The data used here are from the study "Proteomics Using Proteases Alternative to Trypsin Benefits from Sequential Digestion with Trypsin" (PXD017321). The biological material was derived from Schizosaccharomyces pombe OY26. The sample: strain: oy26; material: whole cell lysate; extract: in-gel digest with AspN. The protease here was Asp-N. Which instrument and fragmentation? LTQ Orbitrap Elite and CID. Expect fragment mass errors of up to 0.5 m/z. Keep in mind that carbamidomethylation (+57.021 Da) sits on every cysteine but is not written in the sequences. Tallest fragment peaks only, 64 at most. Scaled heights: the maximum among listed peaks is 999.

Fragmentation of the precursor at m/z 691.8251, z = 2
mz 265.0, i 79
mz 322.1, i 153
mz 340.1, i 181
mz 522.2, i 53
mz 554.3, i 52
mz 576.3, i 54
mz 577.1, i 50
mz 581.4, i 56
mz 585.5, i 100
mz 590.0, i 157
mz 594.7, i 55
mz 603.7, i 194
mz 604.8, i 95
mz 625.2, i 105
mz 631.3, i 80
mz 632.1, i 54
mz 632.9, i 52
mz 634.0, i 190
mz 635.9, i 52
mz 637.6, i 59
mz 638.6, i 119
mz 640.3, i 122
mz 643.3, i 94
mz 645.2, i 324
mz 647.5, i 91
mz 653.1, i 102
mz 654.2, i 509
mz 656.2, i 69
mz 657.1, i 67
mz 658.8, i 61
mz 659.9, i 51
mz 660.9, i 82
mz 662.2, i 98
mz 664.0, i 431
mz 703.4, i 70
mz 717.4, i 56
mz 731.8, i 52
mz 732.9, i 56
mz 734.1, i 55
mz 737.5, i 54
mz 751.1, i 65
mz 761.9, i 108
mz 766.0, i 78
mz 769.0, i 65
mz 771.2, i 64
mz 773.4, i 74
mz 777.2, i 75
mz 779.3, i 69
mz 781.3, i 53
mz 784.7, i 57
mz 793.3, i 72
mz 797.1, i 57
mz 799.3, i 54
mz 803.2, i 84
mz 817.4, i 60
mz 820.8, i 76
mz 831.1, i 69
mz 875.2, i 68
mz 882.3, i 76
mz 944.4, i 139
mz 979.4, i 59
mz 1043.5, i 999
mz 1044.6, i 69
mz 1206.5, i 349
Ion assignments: {"y3": 340.1, "b7": 703.4, "b9": 944.4, "b10": 1043.5, "b11": 1206.5, "b11++": 603.7, "b12++": 654.2, "y3-H2O": 322.1, "y6-H2O": 662.2, "y9-H2O": 979.4, "y11-H2O++": 590.0, "a8": 803.2, "b10 iso1": 1044.6}
Best match: DAAQDSDKLVYTG (very strong, 99%)
Modifications: none; Molecular formula: C58H91N15O24; Monoisotopic mass: 1381.6361 Da; Matched intensity: 42%; Bond coverage: 5 of 12